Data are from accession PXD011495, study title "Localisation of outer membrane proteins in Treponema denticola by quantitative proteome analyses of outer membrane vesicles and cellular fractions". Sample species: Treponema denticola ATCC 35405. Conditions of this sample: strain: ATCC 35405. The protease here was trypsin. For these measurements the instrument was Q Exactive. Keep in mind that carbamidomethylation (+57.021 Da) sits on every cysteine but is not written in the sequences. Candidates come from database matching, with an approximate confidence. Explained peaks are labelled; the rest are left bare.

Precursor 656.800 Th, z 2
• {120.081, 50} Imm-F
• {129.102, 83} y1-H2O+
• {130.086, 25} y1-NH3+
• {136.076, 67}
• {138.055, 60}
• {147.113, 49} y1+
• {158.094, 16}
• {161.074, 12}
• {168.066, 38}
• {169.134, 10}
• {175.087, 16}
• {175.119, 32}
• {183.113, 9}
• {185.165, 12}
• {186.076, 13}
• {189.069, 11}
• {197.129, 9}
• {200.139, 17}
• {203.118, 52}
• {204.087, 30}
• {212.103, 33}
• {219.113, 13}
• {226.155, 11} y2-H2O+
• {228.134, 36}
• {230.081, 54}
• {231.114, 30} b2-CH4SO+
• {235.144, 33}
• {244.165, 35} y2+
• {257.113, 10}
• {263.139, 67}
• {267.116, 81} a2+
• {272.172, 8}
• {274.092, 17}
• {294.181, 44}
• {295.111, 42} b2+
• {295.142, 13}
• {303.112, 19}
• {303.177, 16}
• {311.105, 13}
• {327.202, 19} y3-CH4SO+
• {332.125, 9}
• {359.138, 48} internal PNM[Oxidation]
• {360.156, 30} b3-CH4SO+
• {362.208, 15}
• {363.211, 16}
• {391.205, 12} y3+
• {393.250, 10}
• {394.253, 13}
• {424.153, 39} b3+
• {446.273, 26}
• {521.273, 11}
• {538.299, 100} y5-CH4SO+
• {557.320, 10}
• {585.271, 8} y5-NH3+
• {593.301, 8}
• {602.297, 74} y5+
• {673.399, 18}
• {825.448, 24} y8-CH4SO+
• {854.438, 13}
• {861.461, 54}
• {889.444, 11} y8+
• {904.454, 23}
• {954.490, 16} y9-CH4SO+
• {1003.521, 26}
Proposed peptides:
  M[Oxidation]FESSIPNM[Oxidation]PK: 0.99
PTMs: oxidation on M1 and oxidation on M9; Chemical formula: C56H89N13O19S2; Backbone bonds with an ion: 6 of 10; Source protein: Outer membrane hemin-binding protein A (TDE_2056, Q73L10); Taxon: Treponema denticola; Stretches of unproven order: M1-F2, S4-I6, P7-N8